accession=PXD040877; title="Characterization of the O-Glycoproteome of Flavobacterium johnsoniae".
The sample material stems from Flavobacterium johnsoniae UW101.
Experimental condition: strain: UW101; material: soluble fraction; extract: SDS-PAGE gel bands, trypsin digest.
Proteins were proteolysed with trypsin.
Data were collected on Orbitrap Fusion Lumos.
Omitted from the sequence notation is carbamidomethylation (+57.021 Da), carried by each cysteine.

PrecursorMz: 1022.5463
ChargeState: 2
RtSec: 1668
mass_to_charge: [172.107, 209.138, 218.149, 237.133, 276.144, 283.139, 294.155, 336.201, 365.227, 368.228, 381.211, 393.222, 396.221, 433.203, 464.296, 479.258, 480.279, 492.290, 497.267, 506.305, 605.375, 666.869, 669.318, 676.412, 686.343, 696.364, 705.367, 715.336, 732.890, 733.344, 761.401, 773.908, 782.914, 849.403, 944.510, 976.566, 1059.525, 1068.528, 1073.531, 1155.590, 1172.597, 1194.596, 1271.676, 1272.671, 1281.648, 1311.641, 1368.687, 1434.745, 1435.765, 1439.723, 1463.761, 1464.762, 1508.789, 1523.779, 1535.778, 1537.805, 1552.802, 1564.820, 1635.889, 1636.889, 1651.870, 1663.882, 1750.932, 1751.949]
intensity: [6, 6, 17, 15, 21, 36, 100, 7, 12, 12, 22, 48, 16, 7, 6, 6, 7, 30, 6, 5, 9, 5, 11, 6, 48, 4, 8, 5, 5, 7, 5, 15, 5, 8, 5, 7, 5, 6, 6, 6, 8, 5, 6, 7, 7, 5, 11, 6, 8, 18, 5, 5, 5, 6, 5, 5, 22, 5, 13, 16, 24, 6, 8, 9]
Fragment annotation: y2 +AK at 218.149, y3 +Y at 381.211, y4 +V at 480.279, y10 at 1068.528, y12 +GR at 1281.648, y13 +S at 1368.687, y14 +A at 1439.723, y15 +L at 1552.802, y16 +V at 1651.870, y17 +V at 1750.932, y18++ +H at 944.510, b3 +GVH at 294.155, b4 +V at 393.222, b5 +V at 492.290, b6 +L at 605.375, b7 +A at 676.412, b10 +SGR at 976.566, b14++ at 666.869, b15 +M at 1463.761, b16 +T at 1564.820, b16++ at 782.914, b17 +V at 1663.882, y15-NH3 at 1535.778, b3-H2O at 276.144, b16-H2O++ at 773.908, a4 at 365.227, a5 at 464.296, a17 at 1635.889, VH-CO internal at 209.138, VH internal at 237.133, VHV internal at 336.201, b15 13C at 1464.762, a17 13C at 1636.889, y17 13C at 1751.949
ID: GVHVVLASGRPTSAMTVYAK 0.99
Mods: none; Elemental formula: C90H150N26O26S; Calculated monoisotopic mass: 2043.0935 Da; Mass error: -7.6 ppm; Matched intensity: 65%; Bonds covered: 13 of 19; Protein: Cof-like hydrolase (Fjoh_5042, A5F9S5); Protein positions: 36-55; Organism: Flavobacterium johnsoniae; Residues the ladder does not order: G1-V2, G9-R10, P11-A14, A19-K20